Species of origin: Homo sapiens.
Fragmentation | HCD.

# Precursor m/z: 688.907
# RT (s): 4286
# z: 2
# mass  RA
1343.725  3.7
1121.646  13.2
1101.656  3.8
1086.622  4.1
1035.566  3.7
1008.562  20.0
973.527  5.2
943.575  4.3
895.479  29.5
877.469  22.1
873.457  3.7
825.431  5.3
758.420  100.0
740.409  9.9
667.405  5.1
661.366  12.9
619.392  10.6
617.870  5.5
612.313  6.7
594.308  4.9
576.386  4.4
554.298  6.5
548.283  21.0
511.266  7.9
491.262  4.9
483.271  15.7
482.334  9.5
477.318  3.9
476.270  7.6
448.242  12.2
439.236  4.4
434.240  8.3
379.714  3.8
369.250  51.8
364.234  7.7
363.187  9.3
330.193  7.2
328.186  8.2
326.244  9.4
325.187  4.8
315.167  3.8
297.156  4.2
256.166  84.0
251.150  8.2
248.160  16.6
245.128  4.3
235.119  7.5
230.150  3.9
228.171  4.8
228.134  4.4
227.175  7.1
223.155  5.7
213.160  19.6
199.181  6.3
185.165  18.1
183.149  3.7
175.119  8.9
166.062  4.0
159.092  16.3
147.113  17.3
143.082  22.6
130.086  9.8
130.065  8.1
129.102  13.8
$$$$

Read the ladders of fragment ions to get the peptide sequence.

Neutral precursor mass: 1375.799 Da, from m/z 688.907 at charge 2+.

y ladder (C-terminus first), start = water + proton (19.018):
y1 147.113: +128.095 = K
y2 248.160: +101.047 = T
y3 434.240: +186.080 = W
y4 491.262: +57.022 = G
y5 548.283: +57.021 = G
y6 661.366: +113.083 = L/I
y7 758.420: +97.054 = P
y8 895.479: +137.059 = H
y9 1008.562: +113.083 = L/I
y10 1121.646: +113.084 = L/I
MH+ minus the last y ion: 255.16 = tentatively R + V, order unknown

b series | from N-terminus | start H+ (1.007):
b(n) 143.082: +142.075 = perhaps A + A
b(n) 256.166: +113.084 = L/I
b(n) 369.250: +113.084 = L/I
b(n) 482.334: +113.084 = L/I
b(n) 619.392: +137.058 = H
b(n) 943.575: +324.183 = an unassigned stretch
Delta (MH+ - H2O - last b): 415.22 = an unassigned stretch

These steps get as far as [142.075 Da]LLLHPLGGWTK, leaving the gaps open. I and L are not distinguished.

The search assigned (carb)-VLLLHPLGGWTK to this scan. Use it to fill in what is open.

Gap 142.075 -> (carb)-V (142.074)
Total: 1375.798 Da calculated, 1375.799 Da from the precursor.

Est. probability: 0.99
Identified fragments: y1 (147.113), y2 (248.160), y3 (434.240), y4 (491.262), y5 (548.283), y6 (661.366), y7 (758.420), y7^2 (379.714), y8 (895.479), y8^2 (448.242), y9 (1008.562), y10 (1121.646), y11^2 (617.870), b1 (143.082), b2 (256.166), b3 (369.250), b4 (482.334), b5 (619.392), b9 (943.575), y1-H2O (129.102), y1-NH3 (130.086), y2-H2O (230.150), y7-H2O (740.409), y8-H2O (877.469), y8-H2O^2 (439.236), a2 (228.171), internal LL-CO (199.181), internal LH-CO (223.155), internal LL (227.175), internal LGG (228.134), internal HP (235.119), internal LH (251.150), internal PLGG (325.187), internal LLH (364.234), internal LLLH (477.318), internal PLGGW (511.266), internal PLGGWT (612.313), Imm-W (159.092)